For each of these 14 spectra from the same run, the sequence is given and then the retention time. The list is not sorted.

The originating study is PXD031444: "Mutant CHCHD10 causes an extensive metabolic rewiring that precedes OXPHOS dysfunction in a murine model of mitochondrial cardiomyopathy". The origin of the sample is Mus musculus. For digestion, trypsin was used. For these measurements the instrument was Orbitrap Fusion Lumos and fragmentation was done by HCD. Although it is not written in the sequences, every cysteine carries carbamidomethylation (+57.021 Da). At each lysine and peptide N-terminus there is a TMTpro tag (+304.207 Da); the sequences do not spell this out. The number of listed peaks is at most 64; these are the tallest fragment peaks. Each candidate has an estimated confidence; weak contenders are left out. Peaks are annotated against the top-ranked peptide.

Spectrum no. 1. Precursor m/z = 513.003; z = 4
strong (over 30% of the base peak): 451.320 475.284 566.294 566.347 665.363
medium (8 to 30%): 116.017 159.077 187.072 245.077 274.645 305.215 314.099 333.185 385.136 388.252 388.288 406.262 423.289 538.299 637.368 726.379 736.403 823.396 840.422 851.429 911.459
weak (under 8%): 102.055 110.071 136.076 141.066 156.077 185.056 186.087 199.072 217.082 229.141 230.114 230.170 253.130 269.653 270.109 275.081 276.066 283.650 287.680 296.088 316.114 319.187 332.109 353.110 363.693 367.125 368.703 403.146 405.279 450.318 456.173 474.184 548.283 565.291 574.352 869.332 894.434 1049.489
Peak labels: 451.320 = y1, 566.347 = y2, 726.379 = y3, 363.693 = y3^2, 840.422 = y4, 911.459 = y5, 406.262 = b1, 566.294 = b2, 665.363 = b3, 736.403 = b4, 851.429 = b5, 823.396 = y4-NH3, 894.434 = y5-NH3, 548.283 = b2-H2O, 1049.489 = b7-H2O, 538.299 = a2, 637.368 = a3, 141.066 = internal-SA-H2O, 159.077 = internal-SA, 186.087 = internal-AN, 187.072 = internal-AD, 199.072 = internal-ES-H2O, 217.082 = internal-ES, 230.114 = internal-SAA, 245.077 = internal-DE, 275.081 = internal-NC, 276.066 = internal-CD, 314.099 = internal-DES-H2O, 316.114 = internal-ADE, 332.109 = internal-DES, 403.146 = internal-ADES, 102.055 = imm. E, 305.215 = intact tag
Candidates, best first: {"TCVADESAANCDK": "99%"}
tR = 25.1 min

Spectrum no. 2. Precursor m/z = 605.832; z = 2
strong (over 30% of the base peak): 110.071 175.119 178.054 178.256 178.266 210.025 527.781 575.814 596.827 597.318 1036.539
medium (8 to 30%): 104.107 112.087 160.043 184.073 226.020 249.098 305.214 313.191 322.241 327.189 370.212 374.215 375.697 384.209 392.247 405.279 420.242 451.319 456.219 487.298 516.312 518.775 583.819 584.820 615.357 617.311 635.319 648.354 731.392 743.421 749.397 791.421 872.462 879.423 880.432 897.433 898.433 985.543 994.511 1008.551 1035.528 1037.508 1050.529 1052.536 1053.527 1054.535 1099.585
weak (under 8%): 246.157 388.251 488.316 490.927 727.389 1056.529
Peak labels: 175.119 = y1, 791.421 = y6, 420.242 = b1, 648.354 = b3, 749.397 = b4, 1036.539 = b6, 518.775 = b6^2, 731.392 = b4-H2O, 392.247 = a1, 1008.551 = a6, 596.827 = p-H2O^2, 597.318 = p-NH3^2, 112.087 = imm. R-NH3, 305.214 = intact tag
Candidates, best first: {"DVETMRR": "95%"}
tR = 14.2 min

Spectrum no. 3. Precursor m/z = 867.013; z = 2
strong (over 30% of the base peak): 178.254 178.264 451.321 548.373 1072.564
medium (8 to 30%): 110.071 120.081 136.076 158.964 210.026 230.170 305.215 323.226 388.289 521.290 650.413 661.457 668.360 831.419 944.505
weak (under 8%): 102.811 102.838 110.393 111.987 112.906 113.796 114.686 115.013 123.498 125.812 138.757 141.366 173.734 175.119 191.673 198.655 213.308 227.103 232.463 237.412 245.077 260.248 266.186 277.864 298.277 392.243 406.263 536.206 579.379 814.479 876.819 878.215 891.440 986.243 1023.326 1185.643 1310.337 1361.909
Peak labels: 451.321 = y1, 548.373 = y2, 661.457 = y3, 406.263 = b1, 521.290 = b2, 668.360 = b3, 831.419 = b4, 944.505 = b5, 1072.564 = b6, 1185.643 = b7, 120.081 = imm. F, 136.076 = imm. Y, 305.215 = intact tag
Candidates, best first: {"TDFYLQLPK": "99%"}
tR = 80.1 min

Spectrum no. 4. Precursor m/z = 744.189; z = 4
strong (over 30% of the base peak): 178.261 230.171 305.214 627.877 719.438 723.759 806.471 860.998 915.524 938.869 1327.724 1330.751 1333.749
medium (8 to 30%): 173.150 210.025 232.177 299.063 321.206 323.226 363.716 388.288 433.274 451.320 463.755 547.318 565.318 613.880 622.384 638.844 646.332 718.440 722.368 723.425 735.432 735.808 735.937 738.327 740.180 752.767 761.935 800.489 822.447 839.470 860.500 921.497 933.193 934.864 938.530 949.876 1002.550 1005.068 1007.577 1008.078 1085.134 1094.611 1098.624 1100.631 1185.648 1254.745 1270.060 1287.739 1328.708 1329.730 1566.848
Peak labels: 451.320 = y1, 622.384 = y3, 719.438 = y4, 806.471 = y5, 860.500 = y11^2, 433.274 = b1, 547.318 = b2, 822.447 = b4, 1254.745 = b5, 627.877 = b5^2, 761.935 = b8^2, 723.425 = b11^3, 305.214 = intact tag
Candidates, best first: {"QNFQKPGNVKNSPGNK": "99%"}
tR = 35.1 min

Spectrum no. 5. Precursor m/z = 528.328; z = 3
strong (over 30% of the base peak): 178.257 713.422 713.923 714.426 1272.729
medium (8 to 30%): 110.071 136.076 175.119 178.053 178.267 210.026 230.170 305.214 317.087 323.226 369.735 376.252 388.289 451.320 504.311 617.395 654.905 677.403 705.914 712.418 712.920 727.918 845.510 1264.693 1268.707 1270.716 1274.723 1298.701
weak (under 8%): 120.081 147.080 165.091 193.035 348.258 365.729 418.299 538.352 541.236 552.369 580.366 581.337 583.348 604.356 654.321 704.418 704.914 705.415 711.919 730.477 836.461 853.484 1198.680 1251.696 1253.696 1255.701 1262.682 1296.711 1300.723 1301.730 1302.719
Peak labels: 175.119 = y1, 369.735 = y3^2, 853.484 = y4, 604.356 = y7^2, 376.252 = b1, 504.311 = b2, 617.395 = b3, 730.477 = b4, 845.510 = b5, 836.461 = y4-NH3, 348.258 = a1, 305.214 = intact tag
Candidates, best first: {"AQLIDMKR": "99%"}
tR = 46.2 min

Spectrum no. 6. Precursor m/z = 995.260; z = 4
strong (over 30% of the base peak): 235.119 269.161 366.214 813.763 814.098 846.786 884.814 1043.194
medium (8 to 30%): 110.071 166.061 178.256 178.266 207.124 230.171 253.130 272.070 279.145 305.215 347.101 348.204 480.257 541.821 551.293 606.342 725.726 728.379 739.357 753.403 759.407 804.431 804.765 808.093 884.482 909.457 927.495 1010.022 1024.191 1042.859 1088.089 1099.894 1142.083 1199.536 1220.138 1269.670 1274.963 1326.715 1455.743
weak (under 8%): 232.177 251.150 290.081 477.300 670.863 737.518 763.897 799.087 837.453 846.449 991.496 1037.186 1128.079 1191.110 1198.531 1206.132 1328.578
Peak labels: 269.161 = y2, 366.214 = y3, 480.257 = y4, 551.293 = y5, 739.357 = y7, 909.457 = y9, 1198.531 = y11, 737.518 = b1, 477.300 = b3^2, 541.821 = b4^2, 606.342 = b5^2, 670.863 = b6^2, 1455.743 = b7, 728.379 = b7^2, 763.897 = b8^2, 1088.089 = b11^2, 725.726 = b11^3, 759.407 = b12^3, 1220.138 = b13^2, 813.763 = b13^3, 1269.670 = b14^2, 846.786 = b14^3, 884.482 = b15^3, 927.495 = b16^3, 1042.859 = b19^3, 251.150 = y2-H2O, 348.204 = y3-H2O, 207.124 = internal-PH-CO, 235.119 = internal-PH, 272.070 = internal-EC-H2O, 290.081 = internal-EC, 347.101 = internal-CEG, 110.071 = imm. H, 305.215 = intact tag, 814.098 = b13^3 M+1, 884.814 = b15^3 M+1, 1199.536 = y11 M+1
Candidates, best first: {"KSEEEEDATKDTYVIECEGIGMANPHL": "99%"}
tR = 71.4 min

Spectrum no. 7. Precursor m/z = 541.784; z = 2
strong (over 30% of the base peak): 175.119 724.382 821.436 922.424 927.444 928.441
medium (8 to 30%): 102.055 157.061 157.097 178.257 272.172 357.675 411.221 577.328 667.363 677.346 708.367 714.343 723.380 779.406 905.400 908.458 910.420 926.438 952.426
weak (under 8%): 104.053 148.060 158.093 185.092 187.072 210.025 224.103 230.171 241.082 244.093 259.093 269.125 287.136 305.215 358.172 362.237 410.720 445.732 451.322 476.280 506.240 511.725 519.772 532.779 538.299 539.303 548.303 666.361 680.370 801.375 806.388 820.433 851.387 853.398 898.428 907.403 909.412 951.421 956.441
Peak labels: 175.119 = y1, 506.240 = y4, 362.237 = b1, 476.280 = b2, 577.328 = b3, 708.367 = b4, 779.406 = b5, 158.093 = y1-NH3, 287.136 = y2-NH3, 358.172 = y3-NH3, 680.370 = a4, 532.779 = p-H2O^2, 102.055 = imm. E, 104.053 = imm. M, 305.215 = intact tag
Candidates, best first: {"GNTMAER": "99%"}
tR = 11.6 min

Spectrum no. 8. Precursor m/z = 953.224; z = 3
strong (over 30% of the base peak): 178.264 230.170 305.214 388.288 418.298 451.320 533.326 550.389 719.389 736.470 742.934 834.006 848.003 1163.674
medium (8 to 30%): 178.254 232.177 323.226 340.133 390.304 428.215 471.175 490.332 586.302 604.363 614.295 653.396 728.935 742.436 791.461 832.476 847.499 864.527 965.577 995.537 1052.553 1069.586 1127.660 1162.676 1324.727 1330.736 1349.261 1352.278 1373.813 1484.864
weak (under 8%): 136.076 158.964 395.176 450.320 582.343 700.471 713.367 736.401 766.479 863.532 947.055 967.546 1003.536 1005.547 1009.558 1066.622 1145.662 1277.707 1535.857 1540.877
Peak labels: 451.320 = y1, 550.389 = y2, 736.470 = y3, 864.527 = y4, 965.577 = y5, 1066.622 = y6, 1163.674 = y7, 582.343 = y7^2, 1373.813 = y9, 1127.660 = y14^2, 418.298 = b1, 533.326 = b2, 604.363 = b3, 719.389 = b4, 832.476 = b5, 995.537 = b6, 1052.553 = b7, 1484.864 = b8, 742.934 = b8^2, 791.461 = b9^2, 848.003 = b10^2, 947.055 = b12^2, 847.499 = y4-NH3, 1145.662 = y7-H2O, 390.304 = a1, 967.546 = a6, 428.215 = internal-PTTQ, 490.332 = internal-GK, 614.295 = internal-PTTQW, 653.396 = internal-YGK, 700.471 = internal-GKPI, 713.367 = internal-PTTQWV, 766.479 = internal-IYGK, 136.076 = imm. Y, 305.214 = intact tag
Candidates, best first: {"IDADIYGKPIPTTQWVK": "99%"}
tR = 79.8 min

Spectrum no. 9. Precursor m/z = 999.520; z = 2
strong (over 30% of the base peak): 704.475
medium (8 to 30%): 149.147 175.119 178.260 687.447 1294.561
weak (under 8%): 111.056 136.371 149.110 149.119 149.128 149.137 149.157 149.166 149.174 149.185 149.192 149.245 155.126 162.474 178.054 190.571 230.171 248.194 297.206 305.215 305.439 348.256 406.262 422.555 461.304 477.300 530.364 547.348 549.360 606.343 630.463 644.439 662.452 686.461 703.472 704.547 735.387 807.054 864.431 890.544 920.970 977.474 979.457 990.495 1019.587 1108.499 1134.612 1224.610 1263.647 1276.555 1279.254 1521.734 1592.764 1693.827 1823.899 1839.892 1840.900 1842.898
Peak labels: 175.119 = y1, 704.475 = y3, 890.544 = y5, 1019.587 = y6, 1134.612 = y7, 1263.647 = y8, 1521.734 = y10, 1592.764 = y11, 406.262 = b1, 477.300 = b2, 606.343 = b3, 735.387 = b4, 864.431 = b5, 979.457 = b6, 1108.499 = b7, 1294.561 = b9, 1823.899 = b11, 686.461 = y3-H2O, 687.447 = y3-NH3, 1276.555 = b9-H2O, 530.364 = internal-PK, 305.215 = intact tag
Candidates, best first: {"TAEEEDEADPKR": "99%"}
tR = 18.3 min

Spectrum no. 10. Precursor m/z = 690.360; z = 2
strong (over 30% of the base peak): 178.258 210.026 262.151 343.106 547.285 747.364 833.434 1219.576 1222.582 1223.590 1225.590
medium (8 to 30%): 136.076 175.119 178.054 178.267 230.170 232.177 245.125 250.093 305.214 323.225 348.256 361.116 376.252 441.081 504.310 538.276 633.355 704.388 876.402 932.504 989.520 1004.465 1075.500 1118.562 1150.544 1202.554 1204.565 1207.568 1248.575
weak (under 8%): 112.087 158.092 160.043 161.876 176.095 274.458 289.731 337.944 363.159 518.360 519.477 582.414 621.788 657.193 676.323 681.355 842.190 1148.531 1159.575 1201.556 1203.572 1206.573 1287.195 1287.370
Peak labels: 175.119 = y1, 262.151 = y2, 547.285 = y5, 676.323 = y6, 747.364 = y7, 876.402 = y8, 1004.465 = y9, 376.252 = b1, 504.310 = b2, 633.355 = b3, 704.388 = b4, 833.434 = b5, 932.504 = b6, 989.520 = b7, 1118.562 = b8, 158.092 = y1-NH3, 245.125 = y2-NH3, 348.256 = a1, 681.355 = p-H2O^2, 112.087 = imm. R-NH3, 305.214 = intact tag
Candidates, best first: {"AQEAEVGESR": "99%"}
tR = 14.5 min

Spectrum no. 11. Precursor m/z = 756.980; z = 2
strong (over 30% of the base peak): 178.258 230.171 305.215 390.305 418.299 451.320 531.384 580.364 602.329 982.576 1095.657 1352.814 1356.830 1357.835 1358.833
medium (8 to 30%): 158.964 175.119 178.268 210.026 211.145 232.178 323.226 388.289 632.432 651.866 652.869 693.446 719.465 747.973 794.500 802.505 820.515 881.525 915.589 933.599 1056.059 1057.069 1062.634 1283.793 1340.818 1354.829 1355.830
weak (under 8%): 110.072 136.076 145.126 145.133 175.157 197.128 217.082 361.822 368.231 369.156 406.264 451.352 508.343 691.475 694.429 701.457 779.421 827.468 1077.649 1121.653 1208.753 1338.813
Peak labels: 451.320 = y1, 580.364 = y2, 693.446 = y3, 794.500 = y4, 881.525 = y5, 982.576 = y6, 1095.657 = y7, 418.299 = b1, 531.384 = b2, 632.432 = b3, 719.465 = b4, 820.515 = b5, 933.599 = b6, 1062.634 = b7, 1077.649 = y7-H2O, 701.457 = b4-H2O, 802.505 = b5-H2O, 915.589 = b6-H2O, 390.305 = a1, 747.973 = p-H2O^2, 305.215 = intact tag
Candidates, best first: {"IITSTLEK": "99%"}
tR = 62.3 min

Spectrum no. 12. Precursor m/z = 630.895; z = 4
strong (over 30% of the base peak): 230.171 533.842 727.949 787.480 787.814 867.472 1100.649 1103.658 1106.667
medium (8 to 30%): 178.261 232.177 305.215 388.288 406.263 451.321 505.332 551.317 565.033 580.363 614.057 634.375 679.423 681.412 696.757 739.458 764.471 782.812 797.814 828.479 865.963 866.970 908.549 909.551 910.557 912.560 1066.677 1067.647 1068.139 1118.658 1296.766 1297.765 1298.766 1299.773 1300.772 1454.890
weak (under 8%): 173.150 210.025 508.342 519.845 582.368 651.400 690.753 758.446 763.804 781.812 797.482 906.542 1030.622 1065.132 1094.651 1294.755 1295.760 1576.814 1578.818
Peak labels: 451.321 = y1, 580.363 = y2, 681.412 = y3, 828.479 = y4, 679.423 = y6^2, 1454.890 = y7, 727.949 = y7^2, 406.263 = b1, 505.332 = b2, 634.375 = b3, 1066.677 = b4, 533.842 = b4^2, 582.368 = b5^2, 565.033 = b7^3, 614.057 = b8^3, 690.753 = b10^3, 305.215 = intact tag
Candidates, best first: {"TVEKPPKFTEK": "99%"}
tR = 44.9 min

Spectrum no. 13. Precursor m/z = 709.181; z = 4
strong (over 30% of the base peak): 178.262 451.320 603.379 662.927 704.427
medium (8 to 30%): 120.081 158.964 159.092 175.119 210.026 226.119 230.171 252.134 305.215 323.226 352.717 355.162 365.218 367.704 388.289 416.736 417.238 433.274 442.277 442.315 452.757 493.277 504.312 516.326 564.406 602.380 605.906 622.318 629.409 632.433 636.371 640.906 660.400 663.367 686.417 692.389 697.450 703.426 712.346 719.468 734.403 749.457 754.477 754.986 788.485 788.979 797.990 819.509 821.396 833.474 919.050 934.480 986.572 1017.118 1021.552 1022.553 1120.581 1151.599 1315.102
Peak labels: 451.320 = y1, 442.315 = y2^2, 605.906 = y5^2, 662.927 = y6^2, 719.468 = y7^2, 754.986 = y8^2, 819.509 = y9^2, 1017.118 = y13^2, 433.274 = b1, 504.312 = b2, 603.379 = b3, 704.427 = b4, 686.417 = b4-H2O, 252.134 = internal-PPG, 365.218 = internal-PPGL, 493.277 = internal-PPGLQ, 622.318 = internal-PPGLQE, 305.215 = intact tag
Candidates, best first: {"QAVTPPGLQEAINDLVKK": "99%"}
tR = 96.0 min

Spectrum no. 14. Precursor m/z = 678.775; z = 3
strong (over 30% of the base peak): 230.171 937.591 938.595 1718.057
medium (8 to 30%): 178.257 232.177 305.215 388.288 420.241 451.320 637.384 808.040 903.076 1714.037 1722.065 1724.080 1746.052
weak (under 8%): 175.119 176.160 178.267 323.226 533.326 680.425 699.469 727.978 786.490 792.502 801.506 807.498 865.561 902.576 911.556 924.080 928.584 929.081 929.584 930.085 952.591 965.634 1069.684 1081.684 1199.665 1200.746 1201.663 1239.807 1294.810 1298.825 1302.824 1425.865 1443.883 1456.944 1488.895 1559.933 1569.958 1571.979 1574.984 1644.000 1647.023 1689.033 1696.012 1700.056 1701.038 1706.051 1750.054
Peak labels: 451.320 = y1, 637.384 = y3, 1069.684 = y4, 808.040 = y6^2, 420.241 = b1, 533.326 = b2, 965.634 = b3, 699.469 = b4^2, 727.978 = b5^2, 792.502 = b6^2, 305.215 = intact tag
Candidates, best first: {"DIKKGEK": "99%"}
tR = 26.4 min